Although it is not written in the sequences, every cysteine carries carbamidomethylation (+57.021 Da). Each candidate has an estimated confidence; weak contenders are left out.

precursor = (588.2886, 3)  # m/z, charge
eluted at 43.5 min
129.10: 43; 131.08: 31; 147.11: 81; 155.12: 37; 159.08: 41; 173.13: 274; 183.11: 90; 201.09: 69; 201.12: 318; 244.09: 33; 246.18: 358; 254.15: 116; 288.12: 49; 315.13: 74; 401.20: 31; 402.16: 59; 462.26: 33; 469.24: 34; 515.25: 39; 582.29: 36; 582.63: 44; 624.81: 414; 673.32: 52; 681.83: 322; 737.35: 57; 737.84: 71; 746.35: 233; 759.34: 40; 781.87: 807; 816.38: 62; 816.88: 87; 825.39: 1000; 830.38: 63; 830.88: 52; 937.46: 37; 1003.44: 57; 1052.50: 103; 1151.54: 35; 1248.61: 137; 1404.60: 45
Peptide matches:
  LSAENPVDTDKMTDVK [99%]
Elemental formula: C73H123N19O29S
Calculated mass: 1761.8455 Da
Mass error: -0.9 ppm
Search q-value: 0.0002
Precursor neutral mass: 1761.844 Da
Annotation:
825.39 y15²⁺
781.87 y14²⁺
624.81 y11²⁺
246.18 y2
681.83 y12²⁺
201.12 b2
173.13 a2
746.35 y13²⁺
1248.61 y11
254.15 b3-H2O
1052.50 y9
183.11 b2-H2O
816.88 y15-NH3²⁺
147.11 y1
315.13 AEN internal
737.84 y13-NH3²⁺
201.09 AE internal
816.38 y15-H2O²⁺
402.16 SAEN internal
737.35 y13-H2O²⁺
673.32 y12-NH3²⁺
288.12 SAE internal
582.63 precursor-H2O³⁺ 13C
129.10 y1-H2O
159.08 SA internal
759.34 b14²⁺
515.25 b5
937.46 y8
582.29 precursor-H2O³⁺
469.24 y8²⁺
244.09 EN internal
462.26 y4
131.08 SA-CO internal
401.20 b4

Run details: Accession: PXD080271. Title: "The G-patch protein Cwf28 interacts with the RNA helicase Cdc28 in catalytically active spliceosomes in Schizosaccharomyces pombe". This sample is of Schizosaccharomyces pombe origin. Experimental condition: strain: h- cwf28-TAP::KanMX4; genotype: Cwf28 C-terminally TAP-tagged; material: tandem affinity purification eluate from cells; treatment: bait: Cwf28-TAP; medium: YE + 5S, 32 °C; extract: tandem affinity purification, tryptic digest. The peptides come from proteins digested with trypsin. MS instrument: LTQ Orbitrap Elite | fragmentation: HCD.